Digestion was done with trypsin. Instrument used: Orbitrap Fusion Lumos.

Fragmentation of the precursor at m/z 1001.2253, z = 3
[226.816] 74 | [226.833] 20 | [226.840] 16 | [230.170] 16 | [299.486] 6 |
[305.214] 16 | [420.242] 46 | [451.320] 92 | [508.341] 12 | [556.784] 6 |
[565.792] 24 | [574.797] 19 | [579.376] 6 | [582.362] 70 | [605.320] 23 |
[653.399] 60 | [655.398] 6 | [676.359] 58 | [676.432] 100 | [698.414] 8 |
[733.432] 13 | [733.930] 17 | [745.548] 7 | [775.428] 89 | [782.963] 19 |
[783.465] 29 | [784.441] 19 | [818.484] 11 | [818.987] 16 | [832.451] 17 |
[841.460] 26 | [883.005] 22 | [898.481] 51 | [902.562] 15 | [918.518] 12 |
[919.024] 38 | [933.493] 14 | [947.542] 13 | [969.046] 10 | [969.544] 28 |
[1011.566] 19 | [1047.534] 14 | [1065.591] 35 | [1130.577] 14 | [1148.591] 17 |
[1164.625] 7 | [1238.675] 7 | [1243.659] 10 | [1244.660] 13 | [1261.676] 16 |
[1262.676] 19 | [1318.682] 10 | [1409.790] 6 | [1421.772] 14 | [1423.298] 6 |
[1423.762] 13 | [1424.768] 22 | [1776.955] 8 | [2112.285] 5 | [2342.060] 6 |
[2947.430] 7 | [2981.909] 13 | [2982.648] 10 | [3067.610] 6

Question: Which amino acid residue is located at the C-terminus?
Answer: K, lysine.

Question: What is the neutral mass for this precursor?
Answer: 3000.654 Da, the result of (m/z minus 1.00728) times 3.

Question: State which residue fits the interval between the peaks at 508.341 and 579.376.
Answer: They sit 71.035 apart, and that matches alanine (A) (residue mass 71.037).

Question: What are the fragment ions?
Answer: {"305.214": "cleaved tag", "451.320": "y1+", "508.341": "y2+", "579.376": "y3+", "676.432": "y4+", "733.432": "b8++", "733.930": "b8++ M+1", "782.963": "b9++", "783.465": "b9++ M+1", "818.484": "b10++", "818.987": "b10++ M+1", "883.005": "b11++", "918.518": "b12++", "969.046": "b13++", "1065.591": "y7+", "1238.675": "b18-H2O++"}

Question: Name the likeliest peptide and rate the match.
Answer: (tmtpro)-TAQELDK(tmtpro)AVAEATPYEPAGK(tmtpro) (99%)